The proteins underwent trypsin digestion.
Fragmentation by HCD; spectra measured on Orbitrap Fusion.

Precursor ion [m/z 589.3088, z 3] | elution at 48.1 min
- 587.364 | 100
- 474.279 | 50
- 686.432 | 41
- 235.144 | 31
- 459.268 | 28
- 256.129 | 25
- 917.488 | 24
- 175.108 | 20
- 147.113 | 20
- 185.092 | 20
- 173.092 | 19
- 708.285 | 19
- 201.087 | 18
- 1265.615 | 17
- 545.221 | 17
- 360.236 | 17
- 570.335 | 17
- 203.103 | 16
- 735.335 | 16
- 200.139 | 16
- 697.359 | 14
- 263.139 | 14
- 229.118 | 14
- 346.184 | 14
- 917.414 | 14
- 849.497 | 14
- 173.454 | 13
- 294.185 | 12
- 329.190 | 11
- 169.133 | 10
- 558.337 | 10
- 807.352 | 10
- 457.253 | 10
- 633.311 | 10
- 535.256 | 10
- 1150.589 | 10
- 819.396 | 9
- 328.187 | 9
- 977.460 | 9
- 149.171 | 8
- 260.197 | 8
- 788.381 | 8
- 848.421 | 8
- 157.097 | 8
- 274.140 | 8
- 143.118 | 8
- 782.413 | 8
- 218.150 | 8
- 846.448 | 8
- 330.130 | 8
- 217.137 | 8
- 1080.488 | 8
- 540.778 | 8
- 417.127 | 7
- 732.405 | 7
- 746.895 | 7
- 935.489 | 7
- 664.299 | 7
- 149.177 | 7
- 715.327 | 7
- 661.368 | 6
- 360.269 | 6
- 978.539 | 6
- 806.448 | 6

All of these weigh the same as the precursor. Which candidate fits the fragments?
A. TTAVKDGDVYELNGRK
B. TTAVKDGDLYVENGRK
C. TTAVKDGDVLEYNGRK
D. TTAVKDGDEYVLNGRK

D, TTAVKDGDEYVLNGRK.

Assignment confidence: 99%
What each peak is: 587.364: y5+; 474.279: y4+; 686.432: y6+; 235.144: int YV-CO; 256.129: b3-H2O+; 175.108: a2+; 147.113: y1+; 185.092: b2-H2O+; 173.092: int TA; 1265.615: y11+; 360.236: y3+; 570.335: y5-NH3+; 203.103: b2+; 697.359: y12++; 263.139: int YV; 849.497: y7+; 294.185: y5++; 457.253: y4-NH3+; 633.311: y11++; 1150.589: y10+; 788.381: b8+; 274.140: b3+; 782.413: y14++; 1080.488: b10+; 417.127: int DGDE; 746.895: y13++; 978.539: y8+